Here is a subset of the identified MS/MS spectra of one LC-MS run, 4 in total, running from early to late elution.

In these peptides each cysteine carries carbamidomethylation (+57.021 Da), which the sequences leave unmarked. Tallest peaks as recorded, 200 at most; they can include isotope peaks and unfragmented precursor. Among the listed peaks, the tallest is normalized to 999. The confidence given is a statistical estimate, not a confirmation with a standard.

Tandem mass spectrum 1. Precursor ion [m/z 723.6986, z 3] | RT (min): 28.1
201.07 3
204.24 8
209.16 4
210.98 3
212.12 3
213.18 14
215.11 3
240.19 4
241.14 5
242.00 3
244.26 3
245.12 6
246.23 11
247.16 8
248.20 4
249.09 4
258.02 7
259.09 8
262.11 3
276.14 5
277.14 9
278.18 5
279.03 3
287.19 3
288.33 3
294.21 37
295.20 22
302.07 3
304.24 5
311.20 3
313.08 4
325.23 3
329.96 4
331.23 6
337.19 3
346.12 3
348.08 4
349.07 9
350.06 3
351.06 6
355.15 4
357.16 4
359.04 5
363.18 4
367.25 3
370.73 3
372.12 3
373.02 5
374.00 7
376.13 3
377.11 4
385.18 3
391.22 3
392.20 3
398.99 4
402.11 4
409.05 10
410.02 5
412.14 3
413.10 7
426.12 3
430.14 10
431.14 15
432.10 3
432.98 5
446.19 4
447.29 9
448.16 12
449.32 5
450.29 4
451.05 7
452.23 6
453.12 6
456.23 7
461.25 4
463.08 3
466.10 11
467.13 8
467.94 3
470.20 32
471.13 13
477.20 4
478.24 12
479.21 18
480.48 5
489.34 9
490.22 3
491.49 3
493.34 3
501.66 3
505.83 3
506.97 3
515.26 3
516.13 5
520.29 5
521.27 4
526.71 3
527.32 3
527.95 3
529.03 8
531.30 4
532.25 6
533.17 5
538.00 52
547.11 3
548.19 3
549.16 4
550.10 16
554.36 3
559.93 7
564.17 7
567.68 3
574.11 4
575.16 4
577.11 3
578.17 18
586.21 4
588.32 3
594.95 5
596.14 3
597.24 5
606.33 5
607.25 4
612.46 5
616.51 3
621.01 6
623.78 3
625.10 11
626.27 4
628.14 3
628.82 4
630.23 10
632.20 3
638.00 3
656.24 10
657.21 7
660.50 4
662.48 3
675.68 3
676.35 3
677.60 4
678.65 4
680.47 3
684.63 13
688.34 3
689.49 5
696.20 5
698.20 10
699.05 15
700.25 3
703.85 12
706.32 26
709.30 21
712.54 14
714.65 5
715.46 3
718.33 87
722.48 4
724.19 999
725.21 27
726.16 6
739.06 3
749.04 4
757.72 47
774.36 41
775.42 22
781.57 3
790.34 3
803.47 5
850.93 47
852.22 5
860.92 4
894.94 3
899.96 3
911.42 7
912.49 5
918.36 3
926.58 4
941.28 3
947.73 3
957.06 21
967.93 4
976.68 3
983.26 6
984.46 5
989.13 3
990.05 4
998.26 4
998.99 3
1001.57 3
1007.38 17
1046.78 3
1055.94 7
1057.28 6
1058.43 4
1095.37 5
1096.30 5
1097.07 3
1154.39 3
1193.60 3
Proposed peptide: RTPDGEFRDIAHPINSSTR - 99%
Assigned peaks:
259.09  y_2-NH3
276.14  y_2
363.18  y_3
466.10  b_12+++
470.20  b_4
471.13  b_4 M+1
527.32  b_5
538.00  b_9++
564.17  y_5
630.23  b_11++
656.24  b_6
698.20  b_12++
757.72  y_13++
774.36  y_7
850.93  y_15++
911.42  y_8
912.49  y_8 M+1
1007.38  y_18++

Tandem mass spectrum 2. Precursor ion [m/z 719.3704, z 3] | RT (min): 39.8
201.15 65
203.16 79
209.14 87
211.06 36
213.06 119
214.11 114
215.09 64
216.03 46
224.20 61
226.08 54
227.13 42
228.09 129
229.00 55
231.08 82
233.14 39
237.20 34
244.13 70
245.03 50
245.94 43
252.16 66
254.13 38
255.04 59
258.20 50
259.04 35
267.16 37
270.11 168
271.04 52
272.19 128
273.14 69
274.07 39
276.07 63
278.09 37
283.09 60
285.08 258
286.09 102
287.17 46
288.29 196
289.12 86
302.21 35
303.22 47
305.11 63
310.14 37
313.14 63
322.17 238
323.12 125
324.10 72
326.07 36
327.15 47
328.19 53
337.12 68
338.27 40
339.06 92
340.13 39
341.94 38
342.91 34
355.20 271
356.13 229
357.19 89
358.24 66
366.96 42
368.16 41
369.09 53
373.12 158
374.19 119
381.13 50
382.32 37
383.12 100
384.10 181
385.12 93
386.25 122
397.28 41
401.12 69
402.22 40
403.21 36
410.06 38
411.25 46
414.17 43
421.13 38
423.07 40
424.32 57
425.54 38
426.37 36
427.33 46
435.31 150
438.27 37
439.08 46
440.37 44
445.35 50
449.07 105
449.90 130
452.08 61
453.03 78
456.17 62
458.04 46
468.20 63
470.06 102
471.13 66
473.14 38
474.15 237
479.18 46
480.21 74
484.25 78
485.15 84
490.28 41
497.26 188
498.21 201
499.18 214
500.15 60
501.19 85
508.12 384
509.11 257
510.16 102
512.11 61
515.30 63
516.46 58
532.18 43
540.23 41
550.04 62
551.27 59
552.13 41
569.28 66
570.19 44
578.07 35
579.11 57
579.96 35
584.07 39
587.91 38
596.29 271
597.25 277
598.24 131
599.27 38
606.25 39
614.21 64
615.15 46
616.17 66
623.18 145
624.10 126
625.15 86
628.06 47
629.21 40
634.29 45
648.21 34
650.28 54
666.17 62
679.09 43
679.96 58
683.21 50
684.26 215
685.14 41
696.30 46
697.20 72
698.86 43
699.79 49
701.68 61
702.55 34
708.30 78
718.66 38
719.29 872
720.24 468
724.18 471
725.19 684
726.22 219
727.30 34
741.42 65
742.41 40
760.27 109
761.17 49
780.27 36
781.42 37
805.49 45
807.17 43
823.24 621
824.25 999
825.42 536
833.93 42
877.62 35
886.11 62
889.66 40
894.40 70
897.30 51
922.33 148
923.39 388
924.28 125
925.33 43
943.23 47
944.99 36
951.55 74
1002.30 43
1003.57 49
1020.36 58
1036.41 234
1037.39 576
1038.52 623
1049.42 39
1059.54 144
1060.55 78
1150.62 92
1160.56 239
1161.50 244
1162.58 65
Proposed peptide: SGKIDGMAHVTGGGFIENIPR - 99%
Assigned peaks:
272.19  y_2
386.25  b_4
499.18  y_4 or b_10++
501.19  b_5
741.42  y_6
760.27  b_8
761.17  b_8 M+1
1059.54  y_10
1060.55  y_10 M+1
1160.56  y_11

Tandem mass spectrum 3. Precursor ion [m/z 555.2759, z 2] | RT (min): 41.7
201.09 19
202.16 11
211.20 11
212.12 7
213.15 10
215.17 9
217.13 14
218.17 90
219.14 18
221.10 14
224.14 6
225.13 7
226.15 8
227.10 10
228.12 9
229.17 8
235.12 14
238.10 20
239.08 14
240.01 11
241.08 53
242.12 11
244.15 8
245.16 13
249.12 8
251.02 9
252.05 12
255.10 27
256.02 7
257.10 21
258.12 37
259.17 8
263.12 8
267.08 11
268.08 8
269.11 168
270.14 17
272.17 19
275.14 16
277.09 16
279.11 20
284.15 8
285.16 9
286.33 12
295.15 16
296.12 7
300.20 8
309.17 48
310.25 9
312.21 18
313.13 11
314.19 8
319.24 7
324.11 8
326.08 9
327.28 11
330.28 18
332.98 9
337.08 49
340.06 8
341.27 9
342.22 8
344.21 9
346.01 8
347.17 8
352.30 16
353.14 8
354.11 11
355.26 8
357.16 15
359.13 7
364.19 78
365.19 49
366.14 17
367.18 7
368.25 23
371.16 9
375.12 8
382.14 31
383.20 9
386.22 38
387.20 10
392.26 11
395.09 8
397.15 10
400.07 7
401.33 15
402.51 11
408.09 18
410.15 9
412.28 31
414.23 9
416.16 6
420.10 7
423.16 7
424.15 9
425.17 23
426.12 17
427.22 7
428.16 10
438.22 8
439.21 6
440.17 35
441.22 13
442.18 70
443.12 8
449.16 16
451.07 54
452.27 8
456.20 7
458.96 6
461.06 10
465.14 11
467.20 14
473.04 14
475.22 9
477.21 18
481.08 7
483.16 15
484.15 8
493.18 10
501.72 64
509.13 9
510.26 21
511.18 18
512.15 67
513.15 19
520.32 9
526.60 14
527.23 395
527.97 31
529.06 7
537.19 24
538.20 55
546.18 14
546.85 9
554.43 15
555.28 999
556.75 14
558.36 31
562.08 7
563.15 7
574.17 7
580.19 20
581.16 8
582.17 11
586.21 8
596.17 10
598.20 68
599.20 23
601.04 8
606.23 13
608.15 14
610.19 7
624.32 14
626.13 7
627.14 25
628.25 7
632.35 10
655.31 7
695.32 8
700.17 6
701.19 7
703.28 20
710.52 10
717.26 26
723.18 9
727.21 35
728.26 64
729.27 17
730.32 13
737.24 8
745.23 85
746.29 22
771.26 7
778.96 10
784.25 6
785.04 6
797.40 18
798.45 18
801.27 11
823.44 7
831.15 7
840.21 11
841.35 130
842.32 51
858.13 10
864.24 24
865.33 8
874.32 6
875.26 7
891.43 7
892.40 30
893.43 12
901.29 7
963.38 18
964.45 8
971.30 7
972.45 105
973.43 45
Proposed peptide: HMLTDFFAK - 99%
Assigned peaks:
218.17  y_2
241.08  a_2
251.02  b_2-H2O
269.11  b_2
354.11  a_3
364.19  b_3-H2O
365.19  y_3
366.14  y_3 M+1
382.14  b_3
383.20  b_3 M+1
465.14  b_4-H2O
483.16  b_4
512.15  y_4
513.15  y_4 M+1
580.19  b_5-H2O
581.16  b_5-H2O M+1
598.20  b_5
599.20  b_5 M+1
727.21  b_6-H2O
728.26  y_6
729.27  y_6 M+1
745.23  b_6
746.29  b_6 M+1
841.35  y_7
842.32  y_7 M+1
892.40  b_7
893.43  b_7 M+1
963.38  b_8
964.45  b_8 M+1
972.45  y_8
973.43  y_8 M+1

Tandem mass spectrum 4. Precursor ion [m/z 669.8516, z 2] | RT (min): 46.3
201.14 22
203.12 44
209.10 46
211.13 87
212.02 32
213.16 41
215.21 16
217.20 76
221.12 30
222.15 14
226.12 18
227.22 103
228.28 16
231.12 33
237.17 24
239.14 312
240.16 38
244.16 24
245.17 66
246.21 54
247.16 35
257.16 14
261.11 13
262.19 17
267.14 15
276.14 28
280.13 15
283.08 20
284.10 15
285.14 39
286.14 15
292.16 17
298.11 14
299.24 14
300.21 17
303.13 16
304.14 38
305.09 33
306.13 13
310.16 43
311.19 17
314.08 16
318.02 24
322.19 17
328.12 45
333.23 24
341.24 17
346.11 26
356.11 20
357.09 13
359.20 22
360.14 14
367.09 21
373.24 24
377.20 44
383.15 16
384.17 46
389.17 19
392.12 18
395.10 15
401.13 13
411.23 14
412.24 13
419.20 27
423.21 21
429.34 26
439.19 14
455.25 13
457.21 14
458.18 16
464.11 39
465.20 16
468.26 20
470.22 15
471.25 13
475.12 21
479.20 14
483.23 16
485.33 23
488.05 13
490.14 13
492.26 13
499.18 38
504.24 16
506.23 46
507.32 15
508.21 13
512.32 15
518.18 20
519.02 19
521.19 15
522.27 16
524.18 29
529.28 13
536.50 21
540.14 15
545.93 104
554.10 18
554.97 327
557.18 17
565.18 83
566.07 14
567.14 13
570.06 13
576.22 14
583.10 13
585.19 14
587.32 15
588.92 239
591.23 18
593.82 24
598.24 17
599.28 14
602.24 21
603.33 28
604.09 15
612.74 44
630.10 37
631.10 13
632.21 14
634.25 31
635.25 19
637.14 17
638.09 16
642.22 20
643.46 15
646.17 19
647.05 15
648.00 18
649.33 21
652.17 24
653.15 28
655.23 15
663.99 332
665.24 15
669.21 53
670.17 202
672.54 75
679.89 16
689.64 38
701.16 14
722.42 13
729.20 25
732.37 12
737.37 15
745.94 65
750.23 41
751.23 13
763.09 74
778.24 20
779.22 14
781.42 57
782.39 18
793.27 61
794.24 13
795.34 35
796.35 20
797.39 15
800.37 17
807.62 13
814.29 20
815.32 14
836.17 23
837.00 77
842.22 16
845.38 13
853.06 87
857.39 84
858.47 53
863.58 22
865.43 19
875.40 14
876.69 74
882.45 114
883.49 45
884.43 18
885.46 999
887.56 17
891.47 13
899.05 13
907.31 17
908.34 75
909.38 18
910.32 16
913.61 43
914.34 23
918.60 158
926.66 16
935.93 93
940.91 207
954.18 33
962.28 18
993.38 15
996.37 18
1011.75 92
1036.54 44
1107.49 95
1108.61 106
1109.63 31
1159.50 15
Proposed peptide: ETPETFQFIVK - 90%
Assigned peaks:
203.12  a_2
213.16  b_2-H2O
231.12  b_2
310.16  b_3-H2O
328.12  b_3
359.20  y_3
545.93  y_9-H2O++
554.97  y_9++
781.42  y_6
782.39  y_6 M+1
882.45  y_7
883.49  y_7 M+1
1011.75  y_8
1108.61  y_9
1109.63  y_9 M+1

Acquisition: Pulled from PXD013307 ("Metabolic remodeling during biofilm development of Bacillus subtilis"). The origin of the sample is Bacillus subtilis subsp. subtilis NCIB 3610 = ATCC 6051 = DSM 10. Conditions of this sample: strain: NCIB 3610; material: pellicle biofilm cells; time: 32 h. The digest was prepared with trypsin. MS2 fragmentation method: HCD. Low-resolution MS/MS; allow 0.5 m/z on fragment masses.